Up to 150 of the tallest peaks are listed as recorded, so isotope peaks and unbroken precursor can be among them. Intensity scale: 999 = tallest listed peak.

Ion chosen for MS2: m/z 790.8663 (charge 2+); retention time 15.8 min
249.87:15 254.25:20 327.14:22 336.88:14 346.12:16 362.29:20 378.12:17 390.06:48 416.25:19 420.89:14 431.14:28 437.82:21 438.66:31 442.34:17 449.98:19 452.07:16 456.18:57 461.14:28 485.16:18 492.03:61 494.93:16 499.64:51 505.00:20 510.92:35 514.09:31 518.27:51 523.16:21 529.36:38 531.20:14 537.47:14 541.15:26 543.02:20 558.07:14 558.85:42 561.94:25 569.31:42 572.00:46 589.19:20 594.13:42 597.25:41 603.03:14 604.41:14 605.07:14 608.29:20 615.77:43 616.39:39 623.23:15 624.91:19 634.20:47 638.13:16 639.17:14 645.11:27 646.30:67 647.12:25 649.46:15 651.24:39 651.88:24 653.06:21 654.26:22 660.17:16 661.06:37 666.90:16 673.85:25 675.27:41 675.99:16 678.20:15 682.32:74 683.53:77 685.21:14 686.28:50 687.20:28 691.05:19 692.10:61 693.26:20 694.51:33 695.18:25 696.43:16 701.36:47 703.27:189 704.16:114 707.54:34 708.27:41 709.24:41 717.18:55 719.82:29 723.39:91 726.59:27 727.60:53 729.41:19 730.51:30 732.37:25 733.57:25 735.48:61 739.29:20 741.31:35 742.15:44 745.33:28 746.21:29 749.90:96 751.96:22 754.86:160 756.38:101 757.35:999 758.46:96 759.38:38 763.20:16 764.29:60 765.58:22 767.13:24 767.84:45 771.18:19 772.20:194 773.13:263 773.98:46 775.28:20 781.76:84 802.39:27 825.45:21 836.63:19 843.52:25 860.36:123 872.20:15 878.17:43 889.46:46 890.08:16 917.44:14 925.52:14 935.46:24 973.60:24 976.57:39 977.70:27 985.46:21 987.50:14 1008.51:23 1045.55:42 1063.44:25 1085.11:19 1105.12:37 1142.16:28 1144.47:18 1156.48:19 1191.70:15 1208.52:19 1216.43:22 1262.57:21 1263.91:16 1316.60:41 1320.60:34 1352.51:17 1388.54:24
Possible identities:
- SSSQSQSSVGGAGAAGSR: 99%
Modifications: none
Chemical formula: C59H101N23O28
Precursor error: -0.4 ppm
Share of listed intensity explained: 17%
Cleavages seen: 8 of 17
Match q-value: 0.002
Measured neutral mass: 1579.718 Da
Peak identities: 461.14 (y5), 518.27 (y6), 646.30 (y8), 703.27 (y9), 802.39 (y10), 889.46 (y11), 976.57 (y12), 692.10 (b7), 935.46 (b10), 1063.44 (b12), 1262.57 (b15), 686.28 (y9-17), 675.27 (b7-17), 860.36 (b9-18), 781.76 (parent-18^2), 647.12 (y8 iso1), 687.20 (y9-17 iso1), 693.26 (b7 iso1), 704.16 (y9 iso1), 977.70 (y12 iso1)

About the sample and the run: The proteins underwent trypsin digestion. Fragmentation type: CID. MS2 resolution: low (0.5 m/z tolerance).